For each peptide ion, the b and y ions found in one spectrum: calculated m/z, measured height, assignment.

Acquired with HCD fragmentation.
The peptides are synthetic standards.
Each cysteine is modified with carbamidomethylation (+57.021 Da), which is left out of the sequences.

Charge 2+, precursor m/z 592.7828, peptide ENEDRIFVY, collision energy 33
1. 1055.516 7 y8
2. 1003.484 44 b8
3. 941.473 33 y7
4. 904.416 100 b7
5. 812.430 17 y6
6. 757.348 38 b6
7. 697.403 7 y5
8. 644.263 20 b5
9. 452.712 3 b7(2+)
10. 379.177 5 b6(2+)
11. 281.150 31 y2
12. 244.093 7 b2
13. 182.081 94 y1

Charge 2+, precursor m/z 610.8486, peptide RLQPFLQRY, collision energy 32
1. 1064.589 60 y8
2. 951.505 50 y7
3. 883.515 70 b7
4. 823.446 100 y6
5. 755.456 90 b6
6. 642.372 70 b5
7. 520.312 90 b8(2+)
8. 466.241 10 y3
9. 398.251 90 b3
10. 338.182 10 y2
11. 321.690 10 b5(2+)
12. 270.192 10 b2
13. 182.081 20 y1

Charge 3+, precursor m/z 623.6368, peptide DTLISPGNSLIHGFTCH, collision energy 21
1. 826.914 11 y15(2+)
2. 770.372 37 y14(2+)
3. 758.304 1 y6
4. 713.830 100 y13(2+)
5. 670.314 52 y12(2+)
6. 621.788 3 y11(2+)
7. 621.245 1 y5
8. 530.282 6 b5
9. 443.250 13 b4
10. 330.166 19 b3
11. 217.082 6 b2
12. 156.077 2 y1

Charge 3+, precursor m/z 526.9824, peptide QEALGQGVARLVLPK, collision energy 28
1. 725.941 4 y14(2+)
2. 716.917 3 b14(2+)
3. 661.419 31 y13(2+)
4. 625.901 22 y12(2+)
5. 569.359 100 y11(2+)
6. 540.848 9 y10(2+)
7. 476.819 12 y9(2+)
8. 398.774 2 y7(2+)
9. 357.250 3 y3
10. 329.146 3 b3
11. 258.108 5 b2
12. 244.166 22 y2
13. 147.113 2 y1

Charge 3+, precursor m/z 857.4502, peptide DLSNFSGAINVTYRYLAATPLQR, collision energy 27
1. 1171.616 21 y21(2+)
2. 1128.100 18 y20(2+)
3. 1118.548 2 b11
4. 1071.079 36 y19(2+)
5. 1032.584 2 y9
6. 997.545 100 y18(2+)
7. 954.029 51 y17(2+)
8. 925.518 12 y16(2+)
9. 905.436 1 b9
10. 889.999 24 y15(2+)
11. 869.520 3 y8
12. 833.457 27 y14(2+)
13. 792.352 2 b8
14. 776.436 5 y13(2+)
15. 769.884 2 b14(2+)
16. 756.436 13 y7
17. 726.902 11 y12(2+)
18. 685.399 8 y6
19. 676.378 3 y11(2+)
20. 664.294 3 b6
21. 614.362 3 y5
22. 594.846 4 y10(2+)
23. 577.262 17 b5
24. 513.314 6 y4
25. 430.193 4 b4
26. 316.150 5 b3
27. 229.118 17 b2
28. 175.119 1 y1

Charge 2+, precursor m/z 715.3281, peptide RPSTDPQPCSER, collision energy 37
1. 1273.548 9 y11
2. 1255.537 3 b11
3. 1176.495 3 y10
4. 873.388 100 y7
5. 782.379 14 b7
6. 648.277 6 y5
7. 637.278 2 y11(2+)
8. 557.268 82 b5
9. 254.161 3 b2
10. 175.119 15 y1

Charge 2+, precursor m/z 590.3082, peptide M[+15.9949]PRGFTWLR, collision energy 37
1. 1005.497 4 b8
2. 892.413 15 b7
3. 779.420 62 y6
4. 722.398 8 y5
5. 706.334 15 b6
6. 575.330 12 y4
7. 516.791 38 y8(2+)
8. 474.282 12 y3
9. 468.264 8 y7(2+)
10. 288.203 8 y2
11. 175.119 100 y1